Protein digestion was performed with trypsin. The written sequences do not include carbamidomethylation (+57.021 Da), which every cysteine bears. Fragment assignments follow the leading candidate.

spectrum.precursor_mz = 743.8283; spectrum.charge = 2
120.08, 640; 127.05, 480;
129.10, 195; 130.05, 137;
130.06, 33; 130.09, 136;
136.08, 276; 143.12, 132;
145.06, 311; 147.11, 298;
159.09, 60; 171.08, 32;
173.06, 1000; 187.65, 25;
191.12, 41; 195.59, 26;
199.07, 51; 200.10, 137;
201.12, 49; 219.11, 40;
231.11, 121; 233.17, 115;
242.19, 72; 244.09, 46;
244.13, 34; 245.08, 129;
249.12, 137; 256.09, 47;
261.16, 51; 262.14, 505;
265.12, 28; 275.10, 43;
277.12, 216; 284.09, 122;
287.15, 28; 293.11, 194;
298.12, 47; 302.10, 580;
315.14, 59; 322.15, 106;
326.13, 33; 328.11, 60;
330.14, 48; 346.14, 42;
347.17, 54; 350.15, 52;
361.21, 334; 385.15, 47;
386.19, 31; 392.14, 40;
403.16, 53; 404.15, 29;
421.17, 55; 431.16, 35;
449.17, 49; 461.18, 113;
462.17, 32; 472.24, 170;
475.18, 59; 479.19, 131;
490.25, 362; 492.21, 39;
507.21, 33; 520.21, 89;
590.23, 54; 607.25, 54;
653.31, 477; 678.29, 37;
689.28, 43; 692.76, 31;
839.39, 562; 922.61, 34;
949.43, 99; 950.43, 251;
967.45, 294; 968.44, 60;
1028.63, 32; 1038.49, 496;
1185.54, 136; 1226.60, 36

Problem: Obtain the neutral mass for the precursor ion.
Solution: In daltons, 1485.642, from (m/z − 1.00728) × 2.

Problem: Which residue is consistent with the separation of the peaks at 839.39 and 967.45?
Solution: The observed gap, 128.06, agrees with the residue mass of glutamine (Q), 128.06.

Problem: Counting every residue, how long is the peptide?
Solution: A total of 12 residues.

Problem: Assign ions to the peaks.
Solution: imm F 120.08; y1-H2O 129.10; y1-NH3 130.09; imm Y 136.08; a2 145.06; y1 147.11; imm W 159.09; b2 173.06; int(FA-CO) 191.12; int(AQ) 200.10; int(FA) 219.11; y2-H2O 244.13; int(DE) 245.08; int(EF-CO) 249.12; y2 262.14; int(YE-CO) 265.12; int(YE-H2O) 275.10; int(EF) 277.12; b3-H2O 284.09; int(YE) 293.11; b3 302.10; int(QW) 315.14; int(WY-CO) 322.15; int(FAQ) 347.17; int(WY) 350.15; y3 361.21; int(AQW) 386.19; int(DEF) 392.14; a4 421.17; b4-H2O 431.16; b4 449.17; int(WYE-H2O) 461.18; y4-H2O 472.24; int(WYE) 479.19; y4 490.25; a5 492.21; int(YEVD) 507.21; b5 520.21; int(QWYE) 607.25; y5 653.31; y6 839.39; y7-NH3 950.43; y7 967.45; y8 1038.49

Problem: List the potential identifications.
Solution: GDEFAQWYEVDK
Estimated probability: 0.99